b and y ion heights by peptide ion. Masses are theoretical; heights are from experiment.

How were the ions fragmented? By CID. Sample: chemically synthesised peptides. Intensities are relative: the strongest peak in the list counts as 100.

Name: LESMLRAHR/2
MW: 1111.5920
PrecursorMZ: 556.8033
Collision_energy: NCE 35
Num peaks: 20
175.119 14 y1
243.134 27 b2
270.162 4 y4 2+
312.178 4 y2
326.704 3 y5 2+
330.166 20 b3
383.215 10 y3
392.224 6 y6 2+
401.218 11 b7 2+
461.206 51 b4
500.261 17 y8 2+
539.316 100 y4
574.291 6 b5
652.400 72 y5
730.392 3 b6
783.441 5 y6
801.429 5 b7
870.473 18 y7
938.488 16 b8
999.515 2 y8

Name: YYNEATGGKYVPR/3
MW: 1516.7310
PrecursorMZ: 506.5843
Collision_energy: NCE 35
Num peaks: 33
175.119 1 y1
186.124 1 y3 2+
267.655 1 y4 2+
272.172 1 y2
327.134 5 b2
331.703 1 y5 2+
360.214 1 y6 2+
371.240 1 y3
388.724 1 y7 2+
439.248 2 y8 2+
441.177 1 b3
474.767 6 y9 2+
492.725 1 b9 2+
534.303 1 y4
539.288 4 y10 2+
570.219 1 b4
574.256 1 b10 2+
596.309 100 y11 2+
623.791 1 b11 2+
641.257 1 b5
662.398 1 y5
672.317 1 b12 2+
677.841 11 y12 2+
719.420 1 y6
742.304 1 b6
776.441 1 y7
799.326 1 b7
856.347 1 b8
877.489 1 y8
948.526 1 y9
984.442 1 b9
1077.569 1 y10
1147.505 1 b10

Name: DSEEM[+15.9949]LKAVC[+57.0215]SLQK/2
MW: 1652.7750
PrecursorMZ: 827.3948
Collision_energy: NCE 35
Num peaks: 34
275.171 3 y2
332.109 1 b3
388.255 8 y3
403.215 2 y7 2+
425.187 2 b7 2+
460.705 6 b8 2+
467.263 2 y8 2+
475.287 7 y4
510.239 3 b9 2+
590.255 7 b10 2+
597.323 8 y10 2+
608.187 8 b5
633.771 3 b11 2+
635.318 25 y5
661.844 25 y11 2+
690.313 8 b12 2+
721.271 16 b6
726.365 9 y12 2+
734.387 23 y6
754.342 5 b13 2+
769.881 74 y13 2+
805.424 100 y7
849.366 4 b7
920.403 8 b8
933.519 21 y8
1019.471 21 b9
1046.603 14 y9
1179.502 5 b10
1193.638 5 y10
1266.534 6 b11
1322.681 2 y11
1379.618 12 b12
1451.723 1 y12
1507.677 13 b13

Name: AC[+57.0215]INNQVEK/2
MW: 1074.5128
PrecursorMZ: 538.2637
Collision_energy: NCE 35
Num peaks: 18
232.075 36 b2
252.145 1 y4 2+
276.155 10 y2
345.159 13 b3
366.188 1 y6 2+
375.224 10 y3
422.730 3 y7 2+
459.202 6 b4
502.745 29 y8 2+
503.282 29 y4
573.245 3 b5
617.325 17 y5
701.304 4 b6
731.368 74 y6
800.372 7 b7
844.452 100 y7
929.415 11 b8
1004.483 1 y8